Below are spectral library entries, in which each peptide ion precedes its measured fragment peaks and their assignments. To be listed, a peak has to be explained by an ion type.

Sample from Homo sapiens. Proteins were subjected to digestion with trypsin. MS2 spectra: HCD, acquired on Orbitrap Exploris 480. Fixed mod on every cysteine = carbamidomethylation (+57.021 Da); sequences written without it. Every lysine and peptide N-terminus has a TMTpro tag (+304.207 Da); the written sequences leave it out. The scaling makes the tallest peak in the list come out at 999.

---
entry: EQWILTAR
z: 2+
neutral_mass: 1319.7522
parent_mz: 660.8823
masses: [158.092, 159.091, 175.119, 229.129, 246.155, 305.214, 330.176, 347.203, 434.256, 460.288, 562.315, 720.397, 748.394, 759.451, 861.478, 887.507, 974.562]
heights: [236, 511, 999, 162, 152, 335, 153, 122, 393, 179, 441, 227, 739, 155, 534, 548, 144]
assignment: ["y1-NH3", "imm(W)", "y1", "y2-NH3", "y2", "intact tag", "y3-NH3", "y3", "b1", "y4", "b2", "a3", "b3", "y6", "b4", "y7", "b5"]
Match probability: 0.99